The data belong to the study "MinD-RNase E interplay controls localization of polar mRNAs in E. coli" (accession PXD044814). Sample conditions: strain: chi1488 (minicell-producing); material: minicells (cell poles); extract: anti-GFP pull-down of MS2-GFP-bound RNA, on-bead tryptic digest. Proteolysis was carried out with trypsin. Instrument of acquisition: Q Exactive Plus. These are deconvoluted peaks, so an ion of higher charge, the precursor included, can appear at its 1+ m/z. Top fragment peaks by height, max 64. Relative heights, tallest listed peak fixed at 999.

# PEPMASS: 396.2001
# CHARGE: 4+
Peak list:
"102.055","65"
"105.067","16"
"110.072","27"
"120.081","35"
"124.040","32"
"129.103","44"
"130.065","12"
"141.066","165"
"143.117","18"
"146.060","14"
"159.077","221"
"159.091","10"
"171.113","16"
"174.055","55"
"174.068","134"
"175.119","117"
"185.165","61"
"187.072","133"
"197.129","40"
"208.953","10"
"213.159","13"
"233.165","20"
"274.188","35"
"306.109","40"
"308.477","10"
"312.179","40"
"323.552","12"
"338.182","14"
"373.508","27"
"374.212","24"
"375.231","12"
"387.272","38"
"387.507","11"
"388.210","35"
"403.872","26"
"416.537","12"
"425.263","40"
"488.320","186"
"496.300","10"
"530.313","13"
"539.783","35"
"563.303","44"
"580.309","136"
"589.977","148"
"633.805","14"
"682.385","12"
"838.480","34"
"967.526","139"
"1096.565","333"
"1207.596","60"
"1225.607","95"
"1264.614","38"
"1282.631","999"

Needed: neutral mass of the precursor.
1580.771 Da, found by subtracting 1.00728 from the m/z and multiplying the difference by 4.

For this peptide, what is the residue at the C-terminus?
Arginine, i.e. R.

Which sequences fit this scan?
GEIGEEERWAIHR (0.99)

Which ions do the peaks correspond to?
m/z 102.055: imm(E)
m/z 110.072: imm(H)
m/z 143.117: IG-CO internal
m/z 159.077: a2
m/z 159.091: imm(W)
m/z 171.113: IG internal
m/z 175.119: y1
m/z 187.072: b2
m/z 312.179: y2
m/z 425.263: y3
m/z 496.300: y4
m/z 539.783: y8-H2O^2+
m/z 682.385: y5
m/z 838.480: y6
m/z 967.526: y7
m/z 1096.565: y8
m/z 1207.596: y9-H2O
m/z 1225.607: y9
m/z 1264.614: y10-H2O
m/z 1282.631: y10

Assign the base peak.
The peak at m/z 1282.631 comes from y10, that is, the last 10 residues (GEEERWAIHR), charge 1+.

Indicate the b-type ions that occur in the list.
b2.

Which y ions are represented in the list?
y1, y2, y3, y4, y5, y6, y7, y8, y9 and y10.

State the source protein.
ATP synthase subunit beta (atpD, P0ABB6), residues 100 to 112.